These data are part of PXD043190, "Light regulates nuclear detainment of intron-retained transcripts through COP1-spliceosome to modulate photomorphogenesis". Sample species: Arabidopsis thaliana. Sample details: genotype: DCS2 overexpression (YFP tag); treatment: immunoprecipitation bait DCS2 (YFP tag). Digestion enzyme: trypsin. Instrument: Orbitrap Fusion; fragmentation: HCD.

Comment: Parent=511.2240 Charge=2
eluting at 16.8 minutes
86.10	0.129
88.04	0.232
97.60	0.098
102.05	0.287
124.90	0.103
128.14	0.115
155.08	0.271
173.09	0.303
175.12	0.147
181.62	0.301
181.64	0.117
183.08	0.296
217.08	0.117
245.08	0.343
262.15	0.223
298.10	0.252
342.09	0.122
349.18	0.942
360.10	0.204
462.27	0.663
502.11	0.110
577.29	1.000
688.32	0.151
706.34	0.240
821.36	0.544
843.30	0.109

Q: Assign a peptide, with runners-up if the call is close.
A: EADEDISSR
Confidence: secure, 99%

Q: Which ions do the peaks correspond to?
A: 86.10 (immonium L/I), 88.04 (immonium D), 102.05 (a1), 173.09 (a2), 175.12 (y1), 183.08 (b2-H2O), 217.08 (DE-CO internal), 245.08 (DE internal), 262.15 (y2), 298.10 (b3-H2O), 342.09 (DED-H2O internal), 349.18 (y3), 360.10 (DED internal), 462.27 (y4), 577.29 (y5), 688.32 (y6-H2O), 706.34 (y6), 821.36 (y7)

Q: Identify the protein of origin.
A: Calcium-transporting ATPase 1, endoplasmic reticulum-type (ECA1, P92939), residues 671 to 679; number of other genes with the same peptide: 6.

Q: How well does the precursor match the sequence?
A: Calculated m/z: 511.2253; error: -2.5 ppm.